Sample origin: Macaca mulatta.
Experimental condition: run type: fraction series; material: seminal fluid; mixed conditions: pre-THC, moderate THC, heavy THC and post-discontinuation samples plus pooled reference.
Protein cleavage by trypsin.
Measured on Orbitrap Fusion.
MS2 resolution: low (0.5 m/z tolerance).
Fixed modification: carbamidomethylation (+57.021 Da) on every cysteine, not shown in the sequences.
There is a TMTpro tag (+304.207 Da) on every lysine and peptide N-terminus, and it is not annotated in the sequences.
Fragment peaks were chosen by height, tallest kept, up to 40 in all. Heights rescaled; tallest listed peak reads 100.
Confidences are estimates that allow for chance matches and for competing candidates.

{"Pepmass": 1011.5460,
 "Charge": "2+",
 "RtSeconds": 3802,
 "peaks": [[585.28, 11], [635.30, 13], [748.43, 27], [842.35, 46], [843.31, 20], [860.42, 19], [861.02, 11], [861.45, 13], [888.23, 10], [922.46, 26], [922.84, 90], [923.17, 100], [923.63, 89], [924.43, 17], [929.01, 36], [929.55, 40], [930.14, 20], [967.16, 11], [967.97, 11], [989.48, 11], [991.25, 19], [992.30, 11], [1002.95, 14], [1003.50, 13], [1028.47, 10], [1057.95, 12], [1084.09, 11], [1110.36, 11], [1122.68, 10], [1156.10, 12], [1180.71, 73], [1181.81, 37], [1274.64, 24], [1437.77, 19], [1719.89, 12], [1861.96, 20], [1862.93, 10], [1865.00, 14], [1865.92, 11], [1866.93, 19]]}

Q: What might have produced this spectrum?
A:
1) CGLIKPCPANHF (very strong, 99%)

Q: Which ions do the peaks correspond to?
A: 585.28 y5, 635.30 b3, 748.43 b4, 842.35 y7, 843.31 y7 isotope, 860.42 b10++, 929.01 b11++, 1003.50 precursor-NH3++, 1180.71 b5, 1181.81 b5 isotope, 1274.64 y8, 1437.77 b7, 1719.89 b10

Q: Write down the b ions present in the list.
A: b3, b4, b5, b7, b10 and b11.

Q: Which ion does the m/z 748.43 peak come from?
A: The ion at m/z 748.43 is b4, corresponding to the first 4 residues (CGLI), charge 1+.

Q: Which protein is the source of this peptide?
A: FAM3 metabolism regulating signaling molecule D (FAM3D, A0A5F7ZB60), residues 59 to 70 (not unique: other genes encoding it, 1).

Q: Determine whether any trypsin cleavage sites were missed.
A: No site was missed.